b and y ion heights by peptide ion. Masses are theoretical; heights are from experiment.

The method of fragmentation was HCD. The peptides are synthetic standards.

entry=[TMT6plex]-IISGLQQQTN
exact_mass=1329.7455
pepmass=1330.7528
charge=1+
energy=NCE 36
mz & rel. int. & Ion \\
133.061 & 2 & y(1) \\
234.108 & 4 & y(2) \\
343.254 & 100 & b(1) \\
362.167 & 3 & y(3) \\
456.338 & 64 & b(2) \\
543.370 & 51 & b(3) \\
600.392 & 90 & b(4) \\
713.476 & 61 & b(5) \\
841.534 & 62 & b(6) \\
969.593 & 32 & b(7) \\
1097.652 & 15 & b(8) \\
$$$$

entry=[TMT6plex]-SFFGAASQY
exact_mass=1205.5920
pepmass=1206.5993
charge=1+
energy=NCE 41
mz & rel. int. & Ion \\
182.081 & 1 & y(1) \\
317.202 & 100 & b(1) \\
464.271 & 66 & b(2) \\
611.339 & 48 & b(3) \\
668.361 & 81 & b(4) \\
739.398 & 35 & b(5) \\
810.435 & 9 & b(6) \\
897.467 & 2 & b(7) \\
$$$$

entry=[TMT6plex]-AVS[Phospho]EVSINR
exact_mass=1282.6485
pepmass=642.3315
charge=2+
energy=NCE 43
mz & rel. int. & Ion \\
175.119 & 78 & y(1) \\
289.162 & 14 & y(2) \\
301.207 & 100 & b(1) \\
400.276 & 27 & b(2) \\
402.246 & 8 & y(3) \\
489.278 & 18 & y(4) \\
588.346 & 33 & y(5) \\
717.389 & 8 & y(6) \\
$$$$

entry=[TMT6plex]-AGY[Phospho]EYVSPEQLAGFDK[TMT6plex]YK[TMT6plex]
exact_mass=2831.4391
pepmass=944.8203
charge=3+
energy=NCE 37
mz & rel. int. & Ion \\
120.081 & 2 & imm F \\
301.207 & 45 & b(1) \\
358.229 & 18 & b(2) \\
376.276 & 55 & y(1) \\
448.802 & 100 & y(3)^2 \\
506.316 & 8 & y(4)^2 \\
539.339 & 25 & y(2) \\
579.850 & 11 & y(5)^2 \\
601.258 & 19 & b(3) \\
608.361 & 34 & y(6)^2 \\
643.879 & 29 & y(7)^2 \\
700.421 & 15 & y(8)^2 \\
730.301 & 51 & b(4) \\
764.450 & 15 & y(9)^2 \\
828.972 & 4 & y(10)^2 \\
877.498 & 38 & y(11)^2 \\
893.364 & 59 & b(5) \\
896.597 & 28 & y(3) \\
921.014 & 27 & y(12)^2 \\
970.548 & 6 & y(13)^2 \\
992.433 & 59 & b(6) \\
1011.624 & 15 & y(4) \\
1052.080 & 5 & y(14)^2 \\
1079.465 & 30 & b(7) \\
1116.601 & 2 & y(15)^2 \\
1158.692 & 7 & y(5) \\
1215.714 & 36 & y(6) \\
1266.627 & 2 & y(17)^2 \\
1286.751 & 33 & y(7) \\
1305.560 & 11 & b(9) \\
1399.835 & 12 & y(8) \\
1433.619 & 7 & b(10) \\
1527.894 & 4 & y(9) \\
1546.703 & 3 & b(11) \\
1617.740 & 2 & b(12) \\
1753.989 & 7 & y(11) \\
1841.021 & 3 & y(12) \\
$$$$

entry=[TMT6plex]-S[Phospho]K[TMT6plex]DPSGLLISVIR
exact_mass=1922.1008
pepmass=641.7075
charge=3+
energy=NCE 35
mz & rel. int. & Ion \\
175.119 & 12 & y(1) \\
288.203 & 1 & y(2) \\
377.717 & 3 & b(2)^2 \\
397.169 & 3 & b(1) \\
435.230 & 100 & b(3)^2 \\
474.303 & 4 & y(4) \\
527.273 & 2 & b(5)^2 \\
555.783 & 1 & b(6)^2 \\
587.388 & 5 & y(5) \\
612.326 & 6 & b(7)^2 \\
668.868 & 5 & b(8)^2 \\
700.472 & 4 & y(6) \\
725.410 & 2 & b(9)^2 \\
763.977 & 4 & y(12)^2 \\
813.556 & 1 & y(7) \\
870.577 & 3 & y(8) \\
957.609 & 2 & y(9) \\
1054.662 & 51 & y(10) \\
1169.689 & 1 & y(11) \\
$$$$